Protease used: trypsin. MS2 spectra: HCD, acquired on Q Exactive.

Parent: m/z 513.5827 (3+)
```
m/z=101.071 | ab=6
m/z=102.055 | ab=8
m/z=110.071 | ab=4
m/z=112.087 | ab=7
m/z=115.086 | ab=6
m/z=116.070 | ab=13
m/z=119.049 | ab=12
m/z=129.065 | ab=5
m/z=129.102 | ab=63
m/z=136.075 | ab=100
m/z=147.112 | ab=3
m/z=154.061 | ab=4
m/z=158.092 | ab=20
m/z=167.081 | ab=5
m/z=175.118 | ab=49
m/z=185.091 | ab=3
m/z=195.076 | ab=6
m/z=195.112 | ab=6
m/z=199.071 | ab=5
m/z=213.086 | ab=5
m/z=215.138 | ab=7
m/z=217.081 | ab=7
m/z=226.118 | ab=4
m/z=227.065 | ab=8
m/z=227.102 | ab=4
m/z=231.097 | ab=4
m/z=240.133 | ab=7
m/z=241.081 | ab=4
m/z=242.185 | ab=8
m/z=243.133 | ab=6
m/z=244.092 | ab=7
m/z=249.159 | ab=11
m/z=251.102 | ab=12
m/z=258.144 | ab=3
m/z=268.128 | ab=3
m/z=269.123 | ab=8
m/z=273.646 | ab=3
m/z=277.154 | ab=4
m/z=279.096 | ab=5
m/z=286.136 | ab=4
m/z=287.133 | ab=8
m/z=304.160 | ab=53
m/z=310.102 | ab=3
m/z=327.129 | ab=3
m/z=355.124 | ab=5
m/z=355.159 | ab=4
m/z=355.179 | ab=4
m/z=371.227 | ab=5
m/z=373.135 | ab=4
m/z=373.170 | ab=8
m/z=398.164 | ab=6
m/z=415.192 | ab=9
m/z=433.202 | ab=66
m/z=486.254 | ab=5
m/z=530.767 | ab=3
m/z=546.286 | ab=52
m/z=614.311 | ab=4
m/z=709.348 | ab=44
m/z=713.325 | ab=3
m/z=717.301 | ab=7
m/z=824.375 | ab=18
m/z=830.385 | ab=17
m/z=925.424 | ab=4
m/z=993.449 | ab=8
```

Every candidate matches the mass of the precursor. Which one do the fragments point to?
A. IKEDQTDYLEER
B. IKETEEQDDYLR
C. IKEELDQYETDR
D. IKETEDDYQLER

It's A: IKEDQTDYLEER. Ion types: b and y; matched: 16 for A, 4 for B, 4 for C and 5 for D.

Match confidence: very strong, 99%
Identified fragments: imm Y at 136.08, y3 at 433.20, y2 at 304.16, y4 at 546.29, y1 at 175.12, y5 at 709.35, y1-NH3 at 158.09, y6 at 824.38, b7 at 830.39, int. DY-CO at 251.10, int. YL-CO at 249.16, y3-H2O at 415.19, b8 at 993.45, int. KED at 373.17, b2 at 242.19, imm E at 102.06, y2-NH3 at 287.13, int. KE-H2O at 240.13, int. LE-CO at 215.14, imm R-NH3 at 112.09, int. DQ at 244.09, int. TD at 217.08, imm Q at 101.07, int. LE at 243.13, int. DY at 279.10, b4 at 486.25, b3 at 371.23, int. EDQ-H2O at 355.12, int. TD-H2O at 199.07, y7 at 925.42, int. KED-H2O at 355.16, int. YL at 277.15, b5 at 614.31, int. EDQ at 373.14, y5(2+) at 355.18, y4(2+) at 273.65, int. KE at 258.14, y11(2+) at 713.33